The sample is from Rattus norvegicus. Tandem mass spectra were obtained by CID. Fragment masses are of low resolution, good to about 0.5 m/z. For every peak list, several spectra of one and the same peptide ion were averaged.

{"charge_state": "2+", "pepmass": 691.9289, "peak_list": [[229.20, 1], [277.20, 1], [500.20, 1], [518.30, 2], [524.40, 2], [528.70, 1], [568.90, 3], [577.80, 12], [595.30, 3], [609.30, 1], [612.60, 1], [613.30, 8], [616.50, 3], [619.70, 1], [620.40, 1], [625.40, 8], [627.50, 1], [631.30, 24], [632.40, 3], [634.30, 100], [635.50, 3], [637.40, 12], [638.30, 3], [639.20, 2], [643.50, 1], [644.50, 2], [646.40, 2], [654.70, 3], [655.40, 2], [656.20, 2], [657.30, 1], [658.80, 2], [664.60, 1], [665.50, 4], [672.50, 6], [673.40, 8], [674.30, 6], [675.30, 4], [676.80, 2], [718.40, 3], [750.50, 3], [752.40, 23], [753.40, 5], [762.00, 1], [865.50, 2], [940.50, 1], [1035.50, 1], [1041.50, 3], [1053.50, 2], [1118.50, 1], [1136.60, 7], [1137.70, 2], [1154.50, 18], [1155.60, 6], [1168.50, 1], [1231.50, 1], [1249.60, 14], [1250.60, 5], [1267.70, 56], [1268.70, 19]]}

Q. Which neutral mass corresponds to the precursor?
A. In daltons, 1381.843, from (m/z − 1.00728) × 2.

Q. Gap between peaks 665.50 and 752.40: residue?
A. The step is 86.90; serine (S) has residue mass 87.03 and matches it.

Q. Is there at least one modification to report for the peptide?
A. The answer is no.

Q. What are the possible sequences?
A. TITTTISPLLLIP - almost certain, 99%

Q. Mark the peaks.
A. [(665.50, "y6"), (752.40, "y7"), (518.30, "b5"), (631.30, "b6"), (718.40, "b7"), (1041.50, "b10"), (1154.50, "b11"), (1267.70, "b12"), (613.30, "b6-H2O"), (1136.60, "b11-H2O"), (1249.60, "b12-H2O"), (632.40, "b6 M+1"), (753.40, "y7 M+1"), (1137.70, "b11-H2O M+1"), (1155.60, "b11 M+1"), (1250.60, "b12-H2O M+1"), (1268.70, "b12 M+1")]

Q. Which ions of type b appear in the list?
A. b5, b6, b7, b10, b11 and b12.